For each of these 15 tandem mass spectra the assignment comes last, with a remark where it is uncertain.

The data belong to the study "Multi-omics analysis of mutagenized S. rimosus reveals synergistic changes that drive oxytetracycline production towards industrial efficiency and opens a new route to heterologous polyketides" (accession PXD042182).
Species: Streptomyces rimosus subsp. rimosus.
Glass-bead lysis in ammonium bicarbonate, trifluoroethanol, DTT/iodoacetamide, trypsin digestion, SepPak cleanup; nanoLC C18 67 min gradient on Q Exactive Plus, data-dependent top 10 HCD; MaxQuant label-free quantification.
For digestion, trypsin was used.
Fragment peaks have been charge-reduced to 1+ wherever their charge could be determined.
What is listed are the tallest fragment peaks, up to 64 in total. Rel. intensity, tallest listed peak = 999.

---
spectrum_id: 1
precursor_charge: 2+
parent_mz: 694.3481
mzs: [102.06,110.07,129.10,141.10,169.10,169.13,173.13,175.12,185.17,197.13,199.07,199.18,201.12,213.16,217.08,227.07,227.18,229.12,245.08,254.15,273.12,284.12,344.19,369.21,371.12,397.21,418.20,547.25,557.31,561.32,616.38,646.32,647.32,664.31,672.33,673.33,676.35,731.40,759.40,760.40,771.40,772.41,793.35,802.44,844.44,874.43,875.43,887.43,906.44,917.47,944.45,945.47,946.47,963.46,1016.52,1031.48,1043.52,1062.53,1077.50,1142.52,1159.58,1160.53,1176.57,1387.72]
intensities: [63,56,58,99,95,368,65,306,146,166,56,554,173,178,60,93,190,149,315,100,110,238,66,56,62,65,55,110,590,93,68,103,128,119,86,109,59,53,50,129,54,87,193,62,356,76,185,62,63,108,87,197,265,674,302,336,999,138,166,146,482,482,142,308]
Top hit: VEPVGLETEMQR (prob. 0.99)
Theoretical neutral mass: 1386.6813 Da; Species: Streptomyces rimosus
Fragment annotation:
y(8)	963.46
y(10)	1159.58
y(1)	175.12
y(6)	793.35
a(2)	201.12
b(2)	229.12
y(9)	1062.53
y(5)	664.31
imm(E)	102.06
y(7)	906.44

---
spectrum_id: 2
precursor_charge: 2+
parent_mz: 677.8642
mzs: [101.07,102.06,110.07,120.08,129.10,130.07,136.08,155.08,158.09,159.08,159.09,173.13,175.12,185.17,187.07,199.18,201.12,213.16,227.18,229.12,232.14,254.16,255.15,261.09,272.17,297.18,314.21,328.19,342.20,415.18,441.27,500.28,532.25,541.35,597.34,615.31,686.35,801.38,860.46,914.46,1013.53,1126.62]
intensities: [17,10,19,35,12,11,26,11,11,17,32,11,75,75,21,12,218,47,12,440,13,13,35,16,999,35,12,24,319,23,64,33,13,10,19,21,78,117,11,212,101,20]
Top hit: DLLVLDADIDPR (prob. 0.99)
Theoretical neutral mass: 1353.7140 Da; Species: Streptomyces rimosus
Fragment annotation:
y(2)	272.17
b(2)	229.12
b(3)	342.20
a(2)	201.12
y(8)	914.46
y(7)	801.38
y(9)	1013.53
y(6)	686.35
internal LV-CO	185.17
y(1)	175.12
b(4)	441.27
internal LV	213.16
y(2)-NH3	255.15
y(4)	500.28
internal VLD	328.19
internal LDAD	415.18
y(5)	615.31
internal DA	187.07
y(10)	1126.62
internal DA-CO	159.08
y(2)-H2O	254.16
internal LL	227.18
internal LL-CO	199.18
a(3)	314.21
y(1)-NH3	158.09

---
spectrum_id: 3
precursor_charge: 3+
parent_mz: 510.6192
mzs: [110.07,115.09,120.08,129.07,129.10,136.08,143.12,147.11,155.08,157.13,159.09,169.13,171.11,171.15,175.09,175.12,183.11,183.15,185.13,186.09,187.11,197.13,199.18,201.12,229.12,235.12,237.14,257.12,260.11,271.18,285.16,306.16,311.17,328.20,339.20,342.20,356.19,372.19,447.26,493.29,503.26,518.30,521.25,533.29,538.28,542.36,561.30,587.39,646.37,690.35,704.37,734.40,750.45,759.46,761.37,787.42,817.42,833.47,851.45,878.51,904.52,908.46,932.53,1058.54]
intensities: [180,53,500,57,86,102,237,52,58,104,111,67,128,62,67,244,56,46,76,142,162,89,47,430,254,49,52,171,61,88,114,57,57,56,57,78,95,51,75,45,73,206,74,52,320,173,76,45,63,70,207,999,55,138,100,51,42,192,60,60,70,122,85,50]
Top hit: DLIAGQVVPVPHER (prob. 0.99)
Theoretical neutral mass: 1528.8362 Da; Species: Streptomyces rimosus
Fragment annotation:
y(6)	734.40
a(2)	201.12
y(4)	538.28
b(2)	229.12
y(1)	175.12
y(7)	833.47
imm(H)	110.07
internal AGQ	257.12
internal GQV	285.16
internal AGQV	356.19
y(8)	932.53
b(3)	342.20
y(4)-NH3	521.25

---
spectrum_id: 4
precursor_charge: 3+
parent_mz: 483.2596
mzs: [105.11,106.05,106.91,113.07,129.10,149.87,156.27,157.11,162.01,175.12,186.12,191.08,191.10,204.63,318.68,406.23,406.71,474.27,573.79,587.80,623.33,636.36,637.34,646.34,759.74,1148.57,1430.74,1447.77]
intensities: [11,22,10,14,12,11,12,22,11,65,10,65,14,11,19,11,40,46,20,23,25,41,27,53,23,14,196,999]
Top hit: RGEGAGAGRPHQVR (prob. 0.90)
Theoretical neutral mass: 1446.7552 Da; Species: Streptomyces rimosus
Fragment annotation:
parent	1447.77
y(1)	175.12
y(13)++	646.34
y(5)	636.36
b(9)++	406.71
b(12)++	587.80
y(1)-H2O	157.11
y(5)++	318.68

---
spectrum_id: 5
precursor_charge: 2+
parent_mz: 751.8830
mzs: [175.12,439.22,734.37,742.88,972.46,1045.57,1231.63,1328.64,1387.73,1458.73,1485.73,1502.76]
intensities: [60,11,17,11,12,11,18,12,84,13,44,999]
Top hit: DRGEQESAVTALAR (prob. 0.90)
Theoretical neutral mass: 1501.7485 Da; Species: Streptomyces rimosus
Fragment annotation:
parent	1502.76
y(13)	1387.73
y(1)	175.12
y(12)	1231.63
b(13)	1328.64
y(10)	1045.57
parent-H2O++	742.88

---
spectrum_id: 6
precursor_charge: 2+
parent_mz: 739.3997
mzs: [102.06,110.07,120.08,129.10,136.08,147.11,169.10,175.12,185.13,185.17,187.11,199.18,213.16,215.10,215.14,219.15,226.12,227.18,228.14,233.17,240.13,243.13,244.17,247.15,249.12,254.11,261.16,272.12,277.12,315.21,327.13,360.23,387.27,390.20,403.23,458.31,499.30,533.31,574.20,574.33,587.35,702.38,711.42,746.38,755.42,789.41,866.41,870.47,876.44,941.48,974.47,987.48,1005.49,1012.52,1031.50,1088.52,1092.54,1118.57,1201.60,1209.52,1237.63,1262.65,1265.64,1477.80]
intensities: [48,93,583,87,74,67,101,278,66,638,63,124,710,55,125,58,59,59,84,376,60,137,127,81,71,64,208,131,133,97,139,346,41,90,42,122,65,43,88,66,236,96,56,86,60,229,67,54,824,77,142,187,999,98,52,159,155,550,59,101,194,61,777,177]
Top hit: IVFLESSDEALVR (prob. 0.99)
Theoretical neutral mass: 1476.7824 Da; Species: Streptomyces rimosus
Fragment annotation:
y(9)	1005.49
y(8)	876.44
y(11)	1265.64
b(2)	213.16
a(2)	185.17
imm(F)	120.08
y(10)	1118.57
internal FL-CO	233.17
b(3)	360.23
y(1)	175.12
y(5)	587.35
y(7)	789.41
internal FL	261.16
y(9)-H2O	987.48
parent	1477.80
internal LE	243.13
internal LE-CO	215.14
y(4)	458.31
y(6)	702.38
internal FLE	390.20
internal VF	247.15
internal AL	185.13
internal VF-CO	219.15
imm(E)	102.06
y(3)	387.27

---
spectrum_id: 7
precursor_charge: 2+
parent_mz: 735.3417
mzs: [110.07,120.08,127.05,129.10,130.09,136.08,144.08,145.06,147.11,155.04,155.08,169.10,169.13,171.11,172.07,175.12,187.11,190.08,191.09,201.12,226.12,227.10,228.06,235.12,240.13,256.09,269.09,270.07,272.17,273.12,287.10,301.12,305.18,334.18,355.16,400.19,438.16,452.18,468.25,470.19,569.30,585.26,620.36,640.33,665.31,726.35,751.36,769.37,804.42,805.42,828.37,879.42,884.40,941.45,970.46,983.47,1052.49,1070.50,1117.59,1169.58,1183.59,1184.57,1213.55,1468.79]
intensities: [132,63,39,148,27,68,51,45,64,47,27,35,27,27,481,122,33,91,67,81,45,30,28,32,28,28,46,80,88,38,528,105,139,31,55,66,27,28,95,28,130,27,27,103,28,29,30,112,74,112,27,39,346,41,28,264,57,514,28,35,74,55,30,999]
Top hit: NGDLSVDEATYSAK (prob. 0.99)
Theoretical neutral mass: 1468.6682 Da; Species: Streptomyces rimosus
Fragment annotation:
b(3)	287.10
y(10)	1070.50
b(2)	172.07
y(8)	884.40
y(9)	983.47
y(1)-H2O	129.10
y(3)	305.18
y(5)	569.30
y(7)	769.37
y(6)	640.33
y(4)	468.25
y(2)-NH3	201.12
b(3)-NH3	270.07
y(11)	1183.59
imm(Y)	136.08
b(4)	400.19
y(1)	147.11
y(10)-H2O	1052.49
a(2)	144.08
b(2)-NH3	155.04
b(3)-H2O	269.09
internal SV-H2O	169.10
internal SV	187.11
y(7)-H2O	751.36
parent-H2O++	726.35
b(5)-NH3	470.19
y(1)-NH3	130.09

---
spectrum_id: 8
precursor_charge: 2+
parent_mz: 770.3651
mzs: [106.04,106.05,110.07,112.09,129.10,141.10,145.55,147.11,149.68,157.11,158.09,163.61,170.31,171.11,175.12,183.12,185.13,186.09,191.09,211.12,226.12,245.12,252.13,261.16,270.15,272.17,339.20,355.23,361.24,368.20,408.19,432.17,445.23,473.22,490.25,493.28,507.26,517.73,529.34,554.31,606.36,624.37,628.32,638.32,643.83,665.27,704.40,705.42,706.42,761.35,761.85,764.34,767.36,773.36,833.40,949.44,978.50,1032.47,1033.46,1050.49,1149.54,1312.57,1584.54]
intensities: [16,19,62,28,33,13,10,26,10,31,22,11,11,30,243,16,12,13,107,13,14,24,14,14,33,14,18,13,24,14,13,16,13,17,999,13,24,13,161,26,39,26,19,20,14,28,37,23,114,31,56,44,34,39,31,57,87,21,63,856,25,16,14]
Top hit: RAPSPEEPADPMSR (prob. 0.90)
Theoretical neutral mass: 1538.7147 Da; Species: Streptomyces rimosus
Fragment annotation:
y(4)	490.25
b(10)	1050.49
y(1)	175.12
b(10)-NH3	1033.46
parent-NH3++	761.85
y(7)	773.36
b(7)	767.36
parent-H2O++	761.35
y(1)-H2O	157.11
imm(R-NH3)	112.09
y(2)-NH3	245.12
y(1)-NH3	158.09
b(10)-H2O	1032.47
b(6)	638.32
y(4)-NH3	473.22
y(12)	1312.57
b(2)-NH3	211.12

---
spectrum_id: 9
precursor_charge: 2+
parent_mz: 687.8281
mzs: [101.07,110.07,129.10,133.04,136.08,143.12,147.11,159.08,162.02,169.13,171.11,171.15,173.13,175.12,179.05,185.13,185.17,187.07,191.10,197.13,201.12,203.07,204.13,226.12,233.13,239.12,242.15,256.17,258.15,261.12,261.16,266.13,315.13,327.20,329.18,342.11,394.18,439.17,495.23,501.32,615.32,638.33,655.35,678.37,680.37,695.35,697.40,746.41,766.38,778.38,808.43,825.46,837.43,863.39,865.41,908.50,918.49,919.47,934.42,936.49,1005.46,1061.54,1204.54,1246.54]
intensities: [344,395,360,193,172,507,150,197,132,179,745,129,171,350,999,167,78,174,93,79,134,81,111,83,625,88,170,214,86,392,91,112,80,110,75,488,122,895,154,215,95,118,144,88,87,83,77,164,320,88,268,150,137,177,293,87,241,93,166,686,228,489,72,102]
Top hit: VAASLTHQQPYC[Carbamidomethyl] (prob. 0.99)
Theoretical neutral mass: 1373.6398 Da; Species: Streptomyces rimosus
Fragment annotation:
y(1)	179.05
y(3)	439.17
b(2)	171.11
b(9)	936.49
internal PY-CO	233.13
a(2)	143.12
y(2)	342.11
imm(H)	110.07
internal PY	261.12
imm(Q)	101.07
b(8)	808.43
b(9)-H2O	918.49
internal AS	159.08
imm(C(cam))	133.04
imm(Y)	136.08
internal SL-CO	173.13
b(3)	242.15
internal THQQ	495.23
internal SL	201.12
internal HQQ	394.18
internal HQ	266.13
b(9)-NH3	919.47
internal TH	239.12
b(7)	680.37
a(9)	908.50
internal QP	226.12
b(4)	329.18
y(10)	1204.54

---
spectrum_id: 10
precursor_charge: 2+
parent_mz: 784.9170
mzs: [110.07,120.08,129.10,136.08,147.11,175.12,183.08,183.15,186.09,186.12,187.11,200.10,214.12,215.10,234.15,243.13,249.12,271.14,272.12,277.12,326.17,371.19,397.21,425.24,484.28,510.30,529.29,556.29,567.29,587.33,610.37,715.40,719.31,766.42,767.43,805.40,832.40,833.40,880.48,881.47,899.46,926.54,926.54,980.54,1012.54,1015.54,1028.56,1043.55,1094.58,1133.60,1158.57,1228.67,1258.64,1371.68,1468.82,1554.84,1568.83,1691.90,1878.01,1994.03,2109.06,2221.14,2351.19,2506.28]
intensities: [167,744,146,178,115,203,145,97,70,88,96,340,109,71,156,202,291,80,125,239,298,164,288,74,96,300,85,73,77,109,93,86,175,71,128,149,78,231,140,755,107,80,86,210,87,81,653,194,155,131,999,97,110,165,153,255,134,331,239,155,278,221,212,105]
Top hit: DELAALLADSQAPVR (prob. 0.60)
Fragment annotation:
y(1)	175.12
parent	1568.83
y(4)-NH3	425.24

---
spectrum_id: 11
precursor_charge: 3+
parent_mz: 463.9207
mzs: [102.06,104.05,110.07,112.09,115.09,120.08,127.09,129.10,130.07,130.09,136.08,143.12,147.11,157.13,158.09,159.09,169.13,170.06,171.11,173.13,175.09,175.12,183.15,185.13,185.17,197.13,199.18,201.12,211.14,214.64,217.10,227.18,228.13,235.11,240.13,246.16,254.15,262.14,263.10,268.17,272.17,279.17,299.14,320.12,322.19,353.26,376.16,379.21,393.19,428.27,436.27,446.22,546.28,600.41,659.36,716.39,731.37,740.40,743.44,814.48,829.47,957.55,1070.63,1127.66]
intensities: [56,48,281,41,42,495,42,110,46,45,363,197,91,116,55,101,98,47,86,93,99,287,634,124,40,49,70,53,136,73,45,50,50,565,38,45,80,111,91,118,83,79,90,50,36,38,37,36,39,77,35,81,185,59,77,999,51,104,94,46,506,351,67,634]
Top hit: DFGISLTLDRPR (prob. 0.99)
Theoretical neutral mass: 1388.7412 Da; Species: Streptomyces rimosus
Fragment annotation:
y(10)	1127.66
a(2)	235.11
imm(F)	120.08
y(8)	957.55
y(1)	175.12
y(6)-NH3	740.40
b(2)	263.10
y(2)	272.17
y(3)	428.27
y(3)++	214.64
y(9)	1070.63
y(1)-NH3	158.09
b(3)	320.12
imm(R-NH3)	112.09

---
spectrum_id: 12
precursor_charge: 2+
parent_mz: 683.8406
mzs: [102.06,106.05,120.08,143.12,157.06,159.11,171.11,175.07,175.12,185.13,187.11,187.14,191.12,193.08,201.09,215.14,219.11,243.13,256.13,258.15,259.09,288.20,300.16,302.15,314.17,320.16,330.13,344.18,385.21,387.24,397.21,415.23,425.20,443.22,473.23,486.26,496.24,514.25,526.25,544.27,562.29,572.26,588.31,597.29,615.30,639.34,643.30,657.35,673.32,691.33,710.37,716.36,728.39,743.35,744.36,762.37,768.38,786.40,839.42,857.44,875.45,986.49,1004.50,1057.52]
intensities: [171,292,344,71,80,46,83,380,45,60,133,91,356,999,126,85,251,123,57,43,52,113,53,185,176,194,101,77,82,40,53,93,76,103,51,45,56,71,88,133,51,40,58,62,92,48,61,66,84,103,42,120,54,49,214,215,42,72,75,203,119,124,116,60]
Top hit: AFTLEEALEAVSS (prob. 0.99)
Theoretical neutral mass: 1365.6664 Da; Species: Streptomyces rimosus
Fragment annotation:
y(2)	193.08
y(2)-H2O	175.07
a(2)	191.12
imm(F)	120.08
y(1)	106.05
b(2)	219.11
b(7)	762.37
b(7)-H2O	744.36
b(8)-H2O	857.44
b(3)	320.16
b(3)-H2O	302.15
internal EAL	314.17
imm(E)	102.06
internal VS	187.11
internal EA	201.09
b(9)-H2O	986.49
internal LE	243.13
b(8)	875.45
b(9)	1004.50
b(6)	691.33
internal LEEA	443.22
internal EEA	330.13
internal TL-CO	187.14
internal TL	215.14
b(6)-H2O	673.32
internal AV	171.11
internal ALEA	385.21
internal TLE	344.18
internal AV-CO	143.12
b(10)-H2O	1057.52
internal AL	185.13
internal EAV	300.16
internal EE	259.09
internal TLEE	473.23
b(5)	562.29
internal VS-CO	159.11
internal AVS	258.15

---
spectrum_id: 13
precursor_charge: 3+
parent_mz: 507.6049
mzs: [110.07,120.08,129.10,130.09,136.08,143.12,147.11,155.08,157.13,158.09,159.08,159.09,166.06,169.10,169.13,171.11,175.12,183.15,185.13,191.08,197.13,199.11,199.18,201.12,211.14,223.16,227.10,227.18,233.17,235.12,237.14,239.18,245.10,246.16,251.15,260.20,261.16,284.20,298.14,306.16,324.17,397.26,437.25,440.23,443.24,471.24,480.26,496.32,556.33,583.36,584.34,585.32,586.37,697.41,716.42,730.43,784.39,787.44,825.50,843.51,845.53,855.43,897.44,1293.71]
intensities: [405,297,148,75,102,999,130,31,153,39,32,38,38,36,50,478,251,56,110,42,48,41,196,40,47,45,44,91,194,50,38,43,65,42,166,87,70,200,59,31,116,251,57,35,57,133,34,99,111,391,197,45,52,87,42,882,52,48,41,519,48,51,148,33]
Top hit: AIAPEALAAC[Carbamidomethyl]IAGHR (prob. 0.90)
Theoretical neutral mass: 1519.7929 Da; Species: Streptomyces rimosus
Fragment annotation:
imm(H)	110.07
y(1)	175.12
a(2)	157.13
b(2)	185.13
y(7)	784.39
y(8)	855.43
y(1)-NH3	158.09
y(4)	440.23

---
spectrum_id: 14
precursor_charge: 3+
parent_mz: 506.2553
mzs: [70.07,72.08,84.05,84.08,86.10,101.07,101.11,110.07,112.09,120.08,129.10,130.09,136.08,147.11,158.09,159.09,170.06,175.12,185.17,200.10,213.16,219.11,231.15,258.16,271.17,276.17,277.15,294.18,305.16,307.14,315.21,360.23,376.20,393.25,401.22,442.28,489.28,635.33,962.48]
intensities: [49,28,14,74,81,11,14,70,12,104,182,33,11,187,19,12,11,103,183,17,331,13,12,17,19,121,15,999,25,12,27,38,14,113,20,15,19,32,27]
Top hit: QQAQVPTEPHPER (prob. 0.90)
Theoretical neutral mass: 1515.7430 Da; Species: Streptomyces rimosus
Fragment annotation:
y(1)	175.12
imm(H)	110.07
imm(P)	70.07
y(5)	635.33
imm(V)	72.08
y(8)	962.48
y(3)	401.22
y(1)-NH3	158.09
imm(E-H2O)	84.05
imm(R-NH3)	112.09
a(1)	101.07

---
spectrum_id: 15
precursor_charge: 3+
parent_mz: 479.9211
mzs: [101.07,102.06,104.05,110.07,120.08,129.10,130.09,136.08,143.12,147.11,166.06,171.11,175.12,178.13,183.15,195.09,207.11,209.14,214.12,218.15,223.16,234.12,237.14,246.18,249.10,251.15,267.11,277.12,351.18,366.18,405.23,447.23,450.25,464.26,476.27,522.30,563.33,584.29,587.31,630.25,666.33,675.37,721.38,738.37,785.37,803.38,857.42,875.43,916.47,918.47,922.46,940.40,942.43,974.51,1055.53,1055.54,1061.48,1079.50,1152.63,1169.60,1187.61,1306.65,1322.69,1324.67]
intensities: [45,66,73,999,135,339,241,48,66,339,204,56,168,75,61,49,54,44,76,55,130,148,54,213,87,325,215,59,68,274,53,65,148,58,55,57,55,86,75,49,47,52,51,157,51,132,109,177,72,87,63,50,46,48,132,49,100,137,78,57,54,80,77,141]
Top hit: LHGGVVHTDFEVK (prob. 0.99)
Theoretical neutral mass: 1436.7412 Da; Species: Streptomyces rimosus
Fragment annotation:
imm(H)	110.07
y(1)-H2O	129.10
y(1)	147.11
b(2)	251.15
y(1)-NH3	130.09
y(2)	246.18
y(7)	875.43
y(6)	738.37
y(12)	1324.67
imm(F)	120.08
a(2)	223.16
y(7)-H2O	857.42
y(12)-H2O	1306.65
internal GGV	214.12
b(9)	916.47
internal HGGV	351.18
imm(E)	102.06
internal FE	277.12
b(5)	464.26
y(4)	522.30
y(11)-H2O	1169.60
b(6)	563.33
y(11)	1187.61
internal VH	237.14
internal HG	195.09
y(8)	974.51
internal VH-CO	209.14